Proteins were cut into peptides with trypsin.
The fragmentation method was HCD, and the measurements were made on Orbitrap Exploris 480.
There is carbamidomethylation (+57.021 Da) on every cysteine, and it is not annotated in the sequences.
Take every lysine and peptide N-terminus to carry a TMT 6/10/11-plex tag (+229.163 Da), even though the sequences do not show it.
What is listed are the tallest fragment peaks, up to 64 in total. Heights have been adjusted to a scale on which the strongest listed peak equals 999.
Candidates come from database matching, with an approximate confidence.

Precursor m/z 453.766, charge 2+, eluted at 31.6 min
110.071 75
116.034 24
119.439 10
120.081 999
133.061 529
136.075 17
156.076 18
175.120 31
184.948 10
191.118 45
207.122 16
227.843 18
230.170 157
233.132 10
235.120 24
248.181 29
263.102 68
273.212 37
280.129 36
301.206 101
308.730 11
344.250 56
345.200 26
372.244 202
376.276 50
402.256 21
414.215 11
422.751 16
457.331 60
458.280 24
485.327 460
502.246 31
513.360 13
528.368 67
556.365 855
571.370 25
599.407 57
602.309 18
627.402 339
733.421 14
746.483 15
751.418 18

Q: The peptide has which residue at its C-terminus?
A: The residue is asparagine (N).

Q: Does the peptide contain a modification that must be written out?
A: No, nothing to report.

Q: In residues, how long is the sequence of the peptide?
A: Its length is 7 residues.

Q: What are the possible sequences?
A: AALAAFN
Confidence: very strong, 98%

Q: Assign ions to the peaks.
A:
120.081	imm. F
556.365	b4
133.061	y1
485.327	b3
627.402	b5
372.244	b2
230.170	tag ion
301.206	b1
263.102	y2-NH3
528.368	a4
457.331	a3
599.407	a5
344.250	a2
273.212	a1
280.129	y2
116.034	y1-NH3

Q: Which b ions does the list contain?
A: b1, b2, b3, b4 and b5.